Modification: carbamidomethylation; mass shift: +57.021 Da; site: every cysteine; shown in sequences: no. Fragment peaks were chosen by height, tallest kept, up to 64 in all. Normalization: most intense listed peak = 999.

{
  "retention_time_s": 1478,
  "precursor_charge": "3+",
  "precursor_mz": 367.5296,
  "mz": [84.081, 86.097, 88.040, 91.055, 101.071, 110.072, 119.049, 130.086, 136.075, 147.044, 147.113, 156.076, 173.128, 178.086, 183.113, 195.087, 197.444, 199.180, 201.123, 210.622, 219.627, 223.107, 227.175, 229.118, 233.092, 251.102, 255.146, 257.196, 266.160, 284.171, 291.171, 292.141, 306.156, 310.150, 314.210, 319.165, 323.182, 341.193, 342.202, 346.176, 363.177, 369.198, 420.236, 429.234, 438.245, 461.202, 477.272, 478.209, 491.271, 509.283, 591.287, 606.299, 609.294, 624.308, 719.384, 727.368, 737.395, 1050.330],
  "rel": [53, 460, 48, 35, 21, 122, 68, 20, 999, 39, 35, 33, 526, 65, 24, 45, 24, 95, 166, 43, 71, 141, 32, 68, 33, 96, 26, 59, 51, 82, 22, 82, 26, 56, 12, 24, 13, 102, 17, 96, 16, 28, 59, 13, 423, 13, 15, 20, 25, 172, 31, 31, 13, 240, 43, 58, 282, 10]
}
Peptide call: YSILDAPGHK (very high)
Chemical formula: C50H77N13O15
Calculated monoisotopic mass: 1099.5662 Da
Error: +0.7 ppm
Intensity explained: 88%
Cleavages seen: 8 of 9
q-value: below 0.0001
Source protein: Elongation factor 1-alpha (SMACR_03426, A0A8S8ZCE2)
Taxon: Sordaria macrospora
Precursor neutral mass: 1099.567 Da
What each peak is: 147.113 -> y1 | 284.171 -> y2 | 341.193 -> y3 | 438.245 -> y4 | 219.627 -> y4++ | 509.283 -> y5 | 255.146 -> y5++ | 624.308 -> y6 | 737.395 -> y7 | 369.198 -> y7++ | 251.102 -> b2 | 477.272 -> b4 | 130.086 -> y1-NH3 | 266.160 -> y2-H2O | 323.182 -> y3-H2O | 420.236 -> y4-H2O | 606.299 -> y6-H2O | 719.384 -> y7-H2O | 233.092 -> b2-H2O | 346.176 -> b3-H2O | 223.107 -> a2 | 173.128 -> internal SI-CO | 183.113 -> internal SI-H2O | 195.087 -> internal GH | 199.180 -> internal IL-CO | 201.123 -> internal SI | 227.175 -> internal IL | 229.118 -> internal LD | 292.141 -> internal PGH | 314.210 -> internal SIL | 342.202 -> internal ILD | 363.177 -> internal APGH | 429.234 -> internal SILD | 84.081 -> K-NH3 immonium | 86.097 -> L/I immonium | 88.040 -> D immonium | 110.072 -> H immonium | 136.075 -> Y immonium

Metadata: Species: Sordaria macrospora. Sample conditions: strain: R19027 (wild type); genotype: wild type; genome: PRJNA391581; material: mycelium; time: 7 days; medium: BMM liquid medium; method: trypsin digestion, pH 8. Digestion enzyme: trypsin.